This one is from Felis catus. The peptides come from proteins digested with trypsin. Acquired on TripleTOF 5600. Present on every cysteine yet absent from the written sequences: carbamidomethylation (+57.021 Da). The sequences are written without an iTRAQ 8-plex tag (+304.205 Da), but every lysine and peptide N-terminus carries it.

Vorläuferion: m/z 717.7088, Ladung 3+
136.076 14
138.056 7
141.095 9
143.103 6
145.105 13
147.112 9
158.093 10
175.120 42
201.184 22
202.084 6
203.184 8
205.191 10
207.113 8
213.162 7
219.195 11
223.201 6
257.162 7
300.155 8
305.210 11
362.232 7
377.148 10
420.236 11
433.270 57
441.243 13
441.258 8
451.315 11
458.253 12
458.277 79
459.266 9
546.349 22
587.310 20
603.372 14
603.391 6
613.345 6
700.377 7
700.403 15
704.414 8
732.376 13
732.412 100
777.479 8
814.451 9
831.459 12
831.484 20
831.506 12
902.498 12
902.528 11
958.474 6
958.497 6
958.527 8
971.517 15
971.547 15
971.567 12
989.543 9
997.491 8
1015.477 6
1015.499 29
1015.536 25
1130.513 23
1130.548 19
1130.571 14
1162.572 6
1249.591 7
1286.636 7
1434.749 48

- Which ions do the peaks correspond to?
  [(158.093, "y(1)-NH3"), (175.120, "y(1)"), (257.162, "y(2)-NH3"), (300.155, "internal-LGE"), (305.210, "whole tag"), (433.270, "b(1)"), (441.243, "y(4)-NH3"), (458.277, "y(4)"), (546.349, "b(2)"), (587.310, "y(5)"), (603.372, "b(3)"), (700.403, "y(6)"), (732.412, "b(4)"), (814.451, "y(7)"), (831.484, "b(5)"), (902.528, "b(6)"), (958.497, "y(9)"), (971.547, "b(7)-H2O"), (989.543, "b(7)"), (997.491, "y(10)-H2O"), (1015.499, "y(10)"), (1162.572, "y(11)")]

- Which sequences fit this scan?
  QLGEVASFGGSNIEPSVR
Certainty: 99%